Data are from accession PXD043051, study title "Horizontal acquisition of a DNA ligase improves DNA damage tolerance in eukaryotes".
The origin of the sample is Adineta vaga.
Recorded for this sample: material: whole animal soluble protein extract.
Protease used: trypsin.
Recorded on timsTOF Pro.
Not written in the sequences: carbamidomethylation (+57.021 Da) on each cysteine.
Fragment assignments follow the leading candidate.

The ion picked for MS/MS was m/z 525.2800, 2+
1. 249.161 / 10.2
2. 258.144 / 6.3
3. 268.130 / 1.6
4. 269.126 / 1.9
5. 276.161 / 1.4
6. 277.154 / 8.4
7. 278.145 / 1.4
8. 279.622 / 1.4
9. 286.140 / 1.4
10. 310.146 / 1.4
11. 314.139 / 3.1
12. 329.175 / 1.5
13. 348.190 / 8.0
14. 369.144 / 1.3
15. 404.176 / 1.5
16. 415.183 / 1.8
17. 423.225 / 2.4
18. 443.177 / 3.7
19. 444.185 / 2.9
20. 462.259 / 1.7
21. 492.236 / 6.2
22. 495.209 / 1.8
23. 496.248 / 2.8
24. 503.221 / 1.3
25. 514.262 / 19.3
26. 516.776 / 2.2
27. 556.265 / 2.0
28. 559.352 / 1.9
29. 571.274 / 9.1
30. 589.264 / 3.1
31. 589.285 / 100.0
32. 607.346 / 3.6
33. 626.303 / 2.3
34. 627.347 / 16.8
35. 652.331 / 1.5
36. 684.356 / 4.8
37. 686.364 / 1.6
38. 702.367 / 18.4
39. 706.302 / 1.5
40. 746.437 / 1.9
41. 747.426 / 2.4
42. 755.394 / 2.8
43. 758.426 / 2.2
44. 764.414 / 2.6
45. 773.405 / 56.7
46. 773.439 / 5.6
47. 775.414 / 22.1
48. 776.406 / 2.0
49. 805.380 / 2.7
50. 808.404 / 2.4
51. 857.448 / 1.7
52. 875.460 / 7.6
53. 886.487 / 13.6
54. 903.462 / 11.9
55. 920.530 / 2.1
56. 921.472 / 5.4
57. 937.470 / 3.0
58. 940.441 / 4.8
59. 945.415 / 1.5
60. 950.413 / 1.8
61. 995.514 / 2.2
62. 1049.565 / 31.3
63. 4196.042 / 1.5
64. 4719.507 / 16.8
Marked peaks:
y4 492.236
y5 589.285
y6 702.367
y7 773.405
y8 886.487
b2 277.154
b3 348.190
y2-H2O 258.144
y5-H2O 571.274
y5-H2O 2+ 286.140
y6-H2O 684.356
y7-H2O 755.394
b6-H2O 627.347
a2 249.161
precursor-NH3 2+ 516.776
internal PSEE 443.177
Best candidate: YLALPSEEK
How sure: 0.99
Mods: none
Theoretical neutral mass: 1048.5441 Da
Error: +1.3 ppm
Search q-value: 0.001
Observed mass: 1048.545 Da